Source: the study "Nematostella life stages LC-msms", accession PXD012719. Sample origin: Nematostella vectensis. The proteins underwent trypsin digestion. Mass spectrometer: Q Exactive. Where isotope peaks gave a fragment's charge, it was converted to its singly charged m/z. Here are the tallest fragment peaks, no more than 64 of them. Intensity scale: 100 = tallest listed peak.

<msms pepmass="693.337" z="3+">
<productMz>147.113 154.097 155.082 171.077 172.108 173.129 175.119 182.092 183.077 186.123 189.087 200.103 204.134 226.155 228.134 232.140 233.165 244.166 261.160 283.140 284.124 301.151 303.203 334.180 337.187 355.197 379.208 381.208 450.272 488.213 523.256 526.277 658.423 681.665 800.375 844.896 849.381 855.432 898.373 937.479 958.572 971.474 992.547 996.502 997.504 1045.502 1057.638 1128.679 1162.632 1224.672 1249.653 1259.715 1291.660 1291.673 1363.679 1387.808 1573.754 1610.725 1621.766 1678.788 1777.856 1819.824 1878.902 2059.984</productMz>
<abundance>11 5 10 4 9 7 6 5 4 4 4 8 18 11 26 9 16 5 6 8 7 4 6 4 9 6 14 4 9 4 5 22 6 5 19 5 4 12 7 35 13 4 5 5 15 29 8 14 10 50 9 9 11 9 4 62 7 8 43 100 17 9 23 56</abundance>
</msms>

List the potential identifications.
* QATVGPC(+57.02)DSPKPGAFDFVGK 0.99

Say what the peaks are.
| m/z | ion |
|---|---|
| 147.113 | y(1)+ |
| 172.108 | a(2)+ |
| 182.092 | b(2)-H2O+ |
| 183.077 | b(2)-NH3+ |
| 186.123 | y(2)-H2O+ |
| 200.103 | b(2)+ |
| 204.134 | y(2)+ |
| 283.140 | b(3)-H2O+ |
| 284.124 | b(3)-NH3+ |
| 301.151 | b(3)+ |
| 303.203 | y(3)+ |
| 355.197 | internal-TVGP |
| 450.272 | y(4)+ |
| 488.213 | internal-PGAFD |
| 898.373 | b(9)-H2O+ |
| 937.479 | y(9)+ |
| 1162.632 | y(11)+ |
| 1249.653 | y(12)+ |
| 1610.725 | b(16)-H2O+ |
| 1621.766 | y(15)+ |
| 1678.788 | y(16)+ |
| 1777.856 | y(17)+ |
| 1878.902 | y(18)+ |

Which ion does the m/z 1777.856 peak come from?
The peak at m/z 1777.856 is y(17)+: the last 17 residues (VGPCDSPKPGAFDFVGK), charge 1+.

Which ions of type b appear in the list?
b2 and b3.

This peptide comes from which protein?
Delta(3),Delta(2)-enoyl-CoA isomerase (NEMVEDRAFT_v1g194333, A7SWU2), residues 67 to 86.

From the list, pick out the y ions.
y1, y2, y3, y4, y9, y11, y12, y15, y16, y17 and y18.